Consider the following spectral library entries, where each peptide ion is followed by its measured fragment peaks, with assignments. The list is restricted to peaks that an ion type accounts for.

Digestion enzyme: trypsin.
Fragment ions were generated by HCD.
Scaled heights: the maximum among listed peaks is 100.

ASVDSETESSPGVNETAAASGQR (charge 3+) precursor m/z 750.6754
155.0819=18 = int PG
159.0761=24 = b2
173.0921=12 = int TA
175.1189=33 = y1
186.0866=15 = int GQ
240.1346=11 = b3-H2O
344.1566=14 = int ASGQ
360.1991=18 = y3
368.1927=23 = int PGVN
373.1715=13 = b4
447.2307=76 = y4
502.7402=14 = y10(2+)
518.2693=78 = y5
589.3040=100 = y6
629.3137=53 = y13(2+)
660.3408=88 = y7
672.8263=20 = y14(2+)
761.3881=66 = y8
819.3349=12 = b8
822.8664=13 = y17-NH3(2+)
890.4354=18 = y9
906.3703=17 = b9
975.3883=20 = b10-H2O
993.3929=13 = b10
1004.4791=38 = y10
1246.5431=22 = b13
Match confidence: 99%

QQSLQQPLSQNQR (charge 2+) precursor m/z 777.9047
173.1283=8 = int SL-CO
175.1191=10 = y1
201.1232=7 = int SL
216.0976=9 = int QS
226.1184=14 = int QP
239.1136=14 = b2-H2O
240.0977=20 = b2-NH3
242.1501=7 = int LQ
257.1245=22 = b2
326.1458=8 = b3-H2O
327.1297=21 = b3-NH3
344.1552=8 = b3
417.2192=7 = y3
439.2311=6 = b4-H2O
440.2136=10 = b4-NH3
457.2414=8 = b4
545.2790=8 = y4
567.2874=8 = b5-H2O
568.2744=8 = b5-NH3
632.3109=20 = y5
696.3328=11 = b6-NH3
713.3570=8 = b6
745.3947=10 = y6
768.8961=68 = parent-H2O(2+)
825.4250=6 = y7-NH3
842.4474=100 = y7
970.5080=23 = y8
1081.5359=8 = y9-NH3
1098.5673=25 = y9
1211.6470=7 = y10
1298.6825=25 = y11
Match confidence: 99%